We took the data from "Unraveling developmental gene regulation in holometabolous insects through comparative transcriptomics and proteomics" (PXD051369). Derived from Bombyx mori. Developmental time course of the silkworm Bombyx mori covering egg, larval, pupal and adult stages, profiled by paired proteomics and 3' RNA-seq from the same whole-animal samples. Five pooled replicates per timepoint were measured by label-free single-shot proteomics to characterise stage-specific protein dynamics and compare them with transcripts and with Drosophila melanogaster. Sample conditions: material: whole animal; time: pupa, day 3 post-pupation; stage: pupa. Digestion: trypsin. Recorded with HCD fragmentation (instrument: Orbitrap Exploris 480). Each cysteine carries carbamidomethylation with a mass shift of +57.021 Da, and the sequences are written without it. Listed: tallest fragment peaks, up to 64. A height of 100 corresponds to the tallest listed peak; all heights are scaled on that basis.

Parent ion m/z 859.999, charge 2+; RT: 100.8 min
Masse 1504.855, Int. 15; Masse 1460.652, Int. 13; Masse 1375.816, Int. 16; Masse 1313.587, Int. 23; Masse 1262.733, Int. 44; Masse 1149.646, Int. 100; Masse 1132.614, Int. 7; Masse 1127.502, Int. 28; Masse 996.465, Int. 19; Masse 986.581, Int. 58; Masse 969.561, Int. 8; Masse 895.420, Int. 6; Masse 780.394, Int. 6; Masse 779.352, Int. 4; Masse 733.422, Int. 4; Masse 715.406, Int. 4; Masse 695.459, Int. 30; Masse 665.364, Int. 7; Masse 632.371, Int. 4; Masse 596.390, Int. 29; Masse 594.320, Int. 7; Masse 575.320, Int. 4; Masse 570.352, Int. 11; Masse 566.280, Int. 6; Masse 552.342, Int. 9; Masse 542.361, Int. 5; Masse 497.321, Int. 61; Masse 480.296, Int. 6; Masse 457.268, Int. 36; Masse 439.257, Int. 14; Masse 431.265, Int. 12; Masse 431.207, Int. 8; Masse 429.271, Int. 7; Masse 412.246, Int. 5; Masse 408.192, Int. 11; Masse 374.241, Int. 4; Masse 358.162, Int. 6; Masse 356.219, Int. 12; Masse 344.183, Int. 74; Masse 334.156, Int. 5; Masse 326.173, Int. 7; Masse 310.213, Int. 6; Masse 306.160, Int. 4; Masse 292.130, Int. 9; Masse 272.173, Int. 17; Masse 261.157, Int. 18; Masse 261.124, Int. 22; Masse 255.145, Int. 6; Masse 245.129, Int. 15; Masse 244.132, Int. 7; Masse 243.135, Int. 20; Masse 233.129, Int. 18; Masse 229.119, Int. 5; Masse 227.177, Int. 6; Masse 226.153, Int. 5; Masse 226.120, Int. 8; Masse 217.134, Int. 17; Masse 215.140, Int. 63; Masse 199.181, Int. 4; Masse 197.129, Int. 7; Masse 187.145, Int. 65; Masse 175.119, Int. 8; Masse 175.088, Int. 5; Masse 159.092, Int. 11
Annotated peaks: 175.119 = y1 | 272.173 = y2 | 497.321 = y4 | 596.390 = y5 | 695.459 = y6 | 986.581 = y8 | 1149.646 = y9 | 1262.733 = y10 | 1375.816 = y11 | 1504.855 = y12 | 215.140 = b2 | 344.183 = b3 | 457.268 = b4 | 570.352 = b5 | 733.422 = b6 | 255.145 = y2-NH3 | 480.296 = y4-NH3 | 969.561 = y8-NH3 | 1132.614 = y9-NH3 | 197.129 = b2-H2O | 326.173 = b3-H2O | 439.257 = b4-H2O | 552.342 = b5-H2O | 715.406 = b6-H2O | 187.145 = a2 | 429.271 = a4 | 199.181 = int. LL-CO | 227.177 = int. LL | 243.135 = int. LE | 292.130 = int. YQ | 356.219 = int. LEL
Best match: TLELLYQYVVPKPR
Probability: 99%
Monoisotopic mass: 1717.9767 Da
Bond coverage: 10 of 13
Protein match: Phosphate carrier protein, mitochondrial (733022, Q1HPL2)
Species: Bombyx mori